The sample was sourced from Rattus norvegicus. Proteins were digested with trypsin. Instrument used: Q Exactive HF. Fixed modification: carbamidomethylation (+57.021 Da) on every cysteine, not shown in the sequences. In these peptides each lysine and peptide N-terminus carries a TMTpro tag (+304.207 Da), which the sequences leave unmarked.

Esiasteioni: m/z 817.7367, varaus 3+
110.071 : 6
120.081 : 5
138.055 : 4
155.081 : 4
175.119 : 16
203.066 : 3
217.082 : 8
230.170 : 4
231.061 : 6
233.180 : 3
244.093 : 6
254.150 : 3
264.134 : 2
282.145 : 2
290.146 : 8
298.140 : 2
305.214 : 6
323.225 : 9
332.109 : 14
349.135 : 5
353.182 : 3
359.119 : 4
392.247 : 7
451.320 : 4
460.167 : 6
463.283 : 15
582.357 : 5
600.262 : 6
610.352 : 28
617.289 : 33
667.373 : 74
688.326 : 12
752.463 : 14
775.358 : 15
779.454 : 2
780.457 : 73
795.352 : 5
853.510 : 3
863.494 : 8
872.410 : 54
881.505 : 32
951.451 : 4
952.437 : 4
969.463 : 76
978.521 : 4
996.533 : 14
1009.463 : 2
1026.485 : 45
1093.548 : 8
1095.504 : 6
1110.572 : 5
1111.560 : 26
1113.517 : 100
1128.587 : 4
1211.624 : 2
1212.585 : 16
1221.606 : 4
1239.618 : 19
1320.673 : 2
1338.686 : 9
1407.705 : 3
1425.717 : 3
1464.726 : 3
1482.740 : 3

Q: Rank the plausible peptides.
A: SAFGLTDDQVSGPPSAPTEDR - 0.99

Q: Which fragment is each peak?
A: y11 at 1113.517; y9 at 969.463; b4 at 667.373; b5 at 780.457; y8 at 872.410; y10 at 1026.485; y5 at 617.289; b6 at 881.505; b3 at 610.352; b8 at 1111.560; b9 at 1239.618; y12 at 1212.585; y1 at 175.119; b2 at 463.283; y7 at 775.358; b7 at 996.533; a5 at 752.463; internal-TDD at 332.109; y6 at 688.326; b10 at 1338.686; internal-TD at 217.082; y2 at 290.146; b8-H2O at 1093.548; b6-H2O at 863.494; b1 at 392.247; y11-H2O at 1095.504; internal-TDDQ at 460.167; internal-DD at 231.061; internal-DQ at 244.093; cleaved tag at 305.214; y5-NH3 at 600.262; imm. F at 120.081; a3 at 582.357; y9-NH3 at 952.437; b9-H2O at 1221.606; internal-GP at 155.081; y9-H2O at 951.451; b7-H2O at 978.521; internal-DDQ at 359.119; b12 at 1482.740; b11 at 1425.717; internal-PPSA at 353.182; b11-H2O at 1407.705; b12-H2O at 1464.726; a6 at 853.510; internal-DD-CO at 203.066; a9 at 1211.624; b10-H2O at 1320.673; y10-NH3 at 1009.463; internal-PPS-H2O at 264.134; internal-PPS at 282.145